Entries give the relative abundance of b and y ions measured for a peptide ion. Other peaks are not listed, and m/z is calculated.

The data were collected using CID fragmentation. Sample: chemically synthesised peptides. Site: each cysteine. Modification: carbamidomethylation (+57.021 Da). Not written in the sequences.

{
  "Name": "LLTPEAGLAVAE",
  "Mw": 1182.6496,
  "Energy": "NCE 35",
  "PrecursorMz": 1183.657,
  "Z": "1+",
  "mz": [554.318, 559.309, 625.356, 630.346, 682.377, 759.388, 795.461, 856.441, 866.498, 957.489, 965.567, 1036.604],
  "intensity": [10, 20, 30, 40, 70, 20, 150, 490, 320, 200, 999, 749],
  "ion": ["b5", "y6", "b6", "y7", "b7", "y8", "b8", "y9", "b9", "y10", "b10", "b11"]
}

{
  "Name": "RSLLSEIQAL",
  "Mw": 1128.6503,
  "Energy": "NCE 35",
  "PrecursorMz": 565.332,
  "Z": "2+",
  "mz": [203.139, 331.198, 357.224, 400.237, 444.282, 464.267, 470.309, 499.785, 557.341, 660.356, 686.383, 799.467, 886.524, 927.526, 998.563],
  "intensity": [80, 60, 10, 60, 40, 150, 70, 999, 40, 40, 90, 170, 10, 260, 50],
  "ion": ["y2", "y3", "b3", "b7(2+)", "y4", "b8(2+)", "b4", "b9(2+)", "b5", "y6", "b6", "b7", "y8", "b8", "b9"]
}

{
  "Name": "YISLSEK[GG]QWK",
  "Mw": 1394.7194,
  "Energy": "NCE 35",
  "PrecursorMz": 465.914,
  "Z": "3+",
  "mz": [147.113, 277.155, 333.192, 352.198, 364.187, 416.719, 516.777, 560.293, 616.835, 625.314, 703.389, 919.463],
  "intensity": [10, 100, 30, 20, 10, 10, 30, 999, 50, 10, 30, 30],
  "ion": ["y1", "b2", "y2", "y4(2+)", "b3", "y5(2+)", "y7(2+)", "y8(2+)", "y9(2+)", "b9(2+)", "y4", "y6"]
}